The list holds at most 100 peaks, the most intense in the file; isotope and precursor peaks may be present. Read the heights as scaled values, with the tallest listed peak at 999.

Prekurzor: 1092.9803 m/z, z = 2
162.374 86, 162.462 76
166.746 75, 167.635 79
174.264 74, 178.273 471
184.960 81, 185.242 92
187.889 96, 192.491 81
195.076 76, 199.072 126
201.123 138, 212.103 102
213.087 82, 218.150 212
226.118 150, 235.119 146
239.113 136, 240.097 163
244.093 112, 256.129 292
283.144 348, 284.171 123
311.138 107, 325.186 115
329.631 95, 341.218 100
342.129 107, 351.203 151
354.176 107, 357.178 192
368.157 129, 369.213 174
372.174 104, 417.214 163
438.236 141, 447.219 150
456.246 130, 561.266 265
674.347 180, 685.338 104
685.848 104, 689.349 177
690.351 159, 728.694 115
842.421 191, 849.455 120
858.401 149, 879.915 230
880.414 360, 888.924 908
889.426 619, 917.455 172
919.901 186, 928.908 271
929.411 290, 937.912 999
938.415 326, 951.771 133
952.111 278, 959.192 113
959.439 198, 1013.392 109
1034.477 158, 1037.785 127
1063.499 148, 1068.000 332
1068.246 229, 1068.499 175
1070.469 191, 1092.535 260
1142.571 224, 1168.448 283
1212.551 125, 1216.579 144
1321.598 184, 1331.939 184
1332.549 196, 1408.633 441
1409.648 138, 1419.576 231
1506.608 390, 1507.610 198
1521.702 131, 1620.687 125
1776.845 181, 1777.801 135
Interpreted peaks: y2-NH3 = 201.123, y2 = 218.150, PGT internal = 256.129, a2 = 283.144, b2 = 311.138, PGTL internal = 369.213, y4 = 447.219, PGTLS internal = 456.246, y5 = 561.266, y6 = 674.347, y8-H3PO4 = 858.401, y17-H3PO4²⁺ = 888.924, y17-H3PO4²⁺ iso1 = 889.426, y17-H2O²⁺ = 928.908, y17-H2O²⁺ iso1 = 929.411, y17²⁺ = 937.912, y17²⁺ iso1 = 938.415, y9-H3PO4 = 959.439, y10-NH3 = 1168.448, b11-NH3 = 1212.551, y12-H3PO4 = 1321.598, y11 = 1332.549, y13-H3PO4 = 1408.633, y13-H3PO4 iso1 = 1409.648, y12 = 1419.576, y13 = 1506.608, y13 iso1 = 1507.610, y14-H3PO4 = 1521.702, y17-H3PO4 = 1776.845
Candidates, best first: {"FYPGTLSSFQTDS[Phospho]INNDAK": "good", "FYPGTLSSFQT[Phospho]DSINNDAK": "speculative"}
Positional isomers that this scan does not fully resolve.
Modified residues: phosphorylation on S13; Molecular formula: C93H138N23O36P; Theoretical neutral mass: 2183.9412 Da; Precursor error: +2.2 ppm; Matched intensity: 48%; Residues whose order the peaks leave open: F1-Y2, P3-L6, F9-S13, N16-D17, A18-K19

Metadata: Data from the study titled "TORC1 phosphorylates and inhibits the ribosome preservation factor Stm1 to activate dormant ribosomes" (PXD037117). Organisms in this study: Saccharomyces cerevisiae and Homo sapiens. Sample details: extract: phosphopeptides (Fe(III)-IMAC enrichment). The experiment used Orbitrap Fusion Lumos as its mass spectrometer.